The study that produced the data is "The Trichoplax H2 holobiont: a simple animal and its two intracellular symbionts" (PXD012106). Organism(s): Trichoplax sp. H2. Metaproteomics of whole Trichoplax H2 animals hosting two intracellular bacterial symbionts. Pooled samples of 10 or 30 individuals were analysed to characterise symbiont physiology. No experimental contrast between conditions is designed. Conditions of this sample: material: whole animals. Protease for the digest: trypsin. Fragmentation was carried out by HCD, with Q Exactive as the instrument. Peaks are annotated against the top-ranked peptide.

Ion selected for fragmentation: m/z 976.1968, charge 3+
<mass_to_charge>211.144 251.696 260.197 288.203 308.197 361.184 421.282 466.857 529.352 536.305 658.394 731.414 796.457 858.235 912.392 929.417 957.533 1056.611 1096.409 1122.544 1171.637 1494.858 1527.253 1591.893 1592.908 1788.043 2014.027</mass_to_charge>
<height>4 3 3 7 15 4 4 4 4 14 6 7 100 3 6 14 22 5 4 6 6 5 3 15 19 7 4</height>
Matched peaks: 288.203 -> y2 | 529.352 -> y4 | 658.394 -> y5 | 957.533 -> y8 | 1056.611 -> y9 | 1171.637 -> y10 | 1494.858 -> y13 | 1591.893 -> y14 | 796.457 -> y14^2 | 1788.043 -> y16 | 929.417 -> b9 | 912.392 -> b9-NH3 | 1122.544 -> b11-NH3 | 211.144 -> PL internal | 308.197 -> PLP internal | 421.282 -> PPLI internal | 1592.908 -> y14 13C
ID: LLSADEEGNPLPVPPLIDVGELEQLRL
Confidence: very likely, 90%
Chemical formula: C131H216N32O43; Bond coverage: 10 of 26; Protein match: HotDog ACOT-type domain-containing protein (TRIADDRAFT_26354, B3RYU3); Position in protein: 292-318; Neutral mass: 2925.569 Da; Order not shown by the fragments: L1-N9, P10-L11, P12-V13, P15-I17, G20-L22, Q24-L25, R26-L27